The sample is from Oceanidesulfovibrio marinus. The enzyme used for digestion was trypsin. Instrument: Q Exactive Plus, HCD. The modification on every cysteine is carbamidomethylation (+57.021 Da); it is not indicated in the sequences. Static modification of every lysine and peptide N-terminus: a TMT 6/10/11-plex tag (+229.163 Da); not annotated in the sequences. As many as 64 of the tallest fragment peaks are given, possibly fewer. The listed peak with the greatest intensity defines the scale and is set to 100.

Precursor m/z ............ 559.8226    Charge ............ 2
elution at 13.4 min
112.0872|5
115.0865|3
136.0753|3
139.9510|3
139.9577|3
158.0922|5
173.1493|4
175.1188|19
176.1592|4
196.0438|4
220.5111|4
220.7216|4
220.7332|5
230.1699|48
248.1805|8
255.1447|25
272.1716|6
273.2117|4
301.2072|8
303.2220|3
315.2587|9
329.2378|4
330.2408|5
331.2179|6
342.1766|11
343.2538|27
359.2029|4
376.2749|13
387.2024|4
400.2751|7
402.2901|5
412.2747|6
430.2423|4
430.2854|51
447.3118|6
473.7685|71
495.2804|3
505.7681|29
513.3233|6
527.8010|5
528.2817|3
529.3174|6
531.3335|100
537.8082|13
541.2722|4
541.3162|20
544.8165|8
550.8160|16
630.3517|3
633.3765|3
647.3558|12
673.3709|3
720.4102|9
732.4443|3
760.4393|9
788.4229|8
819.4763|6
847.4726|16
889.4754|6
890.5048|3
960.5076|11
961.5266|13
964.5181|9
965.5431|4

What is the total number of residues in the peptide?
Residue count: 9.

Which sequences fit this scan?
{"TGTASISPR": "99%"}

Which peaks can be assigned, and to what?
mz,ion
175.12,y_1
272.17,y_2
359.20,y_3
630.35,y_6
788.42,y_8
331.22,b_1
647.36,b_5
760.44,b_6
847.47,b_7
158.09,y_1-NH3
255.14,y_2-NH3
342.18,y_3-NH3
303.22,a_1
732.44,a_6
819.48,a_7
550.82,p-H2O(2+)
112.09,imm R-NH3
230.17,intact tag

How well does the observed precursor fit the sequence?
Referenced to the computed m/z of 559.8220, the error is +1.1 ppm.

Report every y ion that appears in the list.
y1, y2, y3, y6 and y8.

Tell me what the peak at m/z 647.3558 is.
At m/z 647.3558 the ion is b_5, which denotes the first 5 residues (TGTAS), charge 1+.

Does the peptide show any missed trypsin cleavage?
No site was missed.